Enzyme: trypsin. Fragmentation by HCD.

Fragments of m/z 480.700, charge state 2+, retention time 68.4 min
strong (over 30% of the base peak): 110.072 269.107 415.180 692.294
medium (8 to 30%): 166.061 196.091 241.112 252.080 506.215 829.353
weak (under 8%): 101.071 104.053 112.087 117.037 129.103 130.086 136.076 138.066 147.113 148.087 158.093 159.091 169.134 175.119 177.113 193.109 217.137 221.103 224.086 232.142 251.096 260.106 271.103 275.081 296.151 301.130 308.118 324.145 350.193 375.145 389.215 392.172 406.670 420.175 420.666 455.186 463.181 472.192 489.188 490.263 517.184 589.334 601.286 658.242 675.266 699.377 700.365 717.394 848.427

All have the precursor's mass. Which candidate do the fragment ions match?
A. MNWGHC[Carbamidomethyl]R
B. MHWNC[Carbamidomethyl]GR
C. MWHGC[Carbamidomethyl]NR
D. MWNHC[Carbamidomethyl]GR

Final answer: B, MHWNC[Carbamidomethyl]GR.

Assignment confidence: very strong, 99%
Peak assignments:
y5: 692.29
b2: 269.11
y6^2: 415.18
immonium H: 110.07
y4: 506.22
a2: 241.11
y6: 829.35
immonium M: 104.05
y5-17: 675.27
b3: 455.19
internal HW-28: 296.15
y1: 175.12
y3: 392.17
internal HW: 324.15
y4-17: 489.19
y3-17: 375.15
y1-17: 158.09
immonium W: 159.09
precursor-17^2: 472.19
y2: 232.14
b2-18: 251.10
immonium R-17: 112.09
internal WN: 301.13
y6-17^2: 406.67
internal NC[Carbamidomethyl]: 275.08